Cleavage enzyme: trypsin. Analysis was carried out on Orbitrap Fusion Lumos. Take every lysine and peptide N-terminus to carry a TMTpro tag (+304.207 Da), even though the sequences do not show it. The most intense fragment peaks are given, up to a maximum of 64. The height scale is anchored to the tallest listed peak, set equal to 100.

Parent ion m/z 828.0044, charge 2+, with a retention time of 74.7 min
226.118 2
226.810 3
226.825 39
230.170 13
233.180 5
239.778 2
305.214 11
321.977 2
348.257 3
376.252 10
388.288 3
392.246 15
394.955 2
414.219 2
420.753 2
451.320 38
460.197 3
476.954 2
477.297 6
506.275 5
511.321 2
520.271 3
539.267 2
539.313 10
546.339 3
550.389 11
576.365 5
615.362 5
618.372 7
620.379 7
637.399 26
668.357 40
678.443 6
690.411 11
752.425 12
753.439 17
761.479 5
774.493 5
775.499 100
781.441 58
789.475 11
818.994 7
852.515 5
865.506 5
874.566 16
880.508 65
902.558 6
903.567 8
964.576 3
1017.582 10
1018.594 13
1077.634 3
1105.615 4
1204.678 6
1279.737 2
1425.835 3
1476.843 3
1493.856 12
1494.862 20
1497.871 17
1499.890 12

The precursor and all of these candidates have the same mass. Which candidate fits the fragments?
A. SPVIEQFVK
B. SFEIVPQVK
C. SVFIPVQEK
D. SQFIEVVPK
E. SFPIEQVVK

Best fit: B

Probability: 99%
Fragment assignments:
mz,ion
451.320,y1
550.389,y2
678.443,y3
775.499,y4
874.566,y5
392.246,b1
539.313,b2
668.357,b3
781.441,b4
880.508,b5
1105.615,b7
1204.678,b8
511.321,a2
852.515,a5
818.994,precursor-18(2+)
226.118,PQ internal
305.214,intact tag